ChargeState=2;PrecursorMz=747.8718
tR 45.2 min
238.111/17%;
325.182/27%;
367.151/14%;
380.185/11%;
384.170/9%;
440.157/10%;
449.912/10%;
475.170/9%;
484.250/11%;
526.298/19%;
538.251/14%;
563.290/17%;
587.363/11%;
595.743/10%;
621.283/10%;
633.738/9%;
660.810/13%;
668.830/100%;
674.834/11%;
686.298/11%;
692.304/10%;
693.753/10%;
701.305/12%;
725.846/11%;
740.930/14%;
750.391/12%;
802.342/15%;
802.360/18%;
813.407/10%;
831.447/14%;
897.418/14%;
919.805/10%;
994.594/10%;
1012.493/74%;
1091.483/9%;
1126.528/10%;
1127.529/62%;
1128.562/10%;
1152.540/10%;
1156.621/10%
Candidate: ASPINPLYDTEFK (moderate, 65%)
Measured neutral mass: 1493.729 Da
Peak annotations: 668.830 -> y11++ | 1012.493 -> y8+ | 802.360 -> y6+ | 563.290 -> b6-NH3+ | 897.418 -> y7-H2O+ | 621.283 -> y5-H2O+ | 1126.528 -> y9+

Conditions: Experimental condition: organism: Macaca fascicularis; material: sperm. Enzymatic digestion was performed using trypsin. Recorded on timsTOF Pro.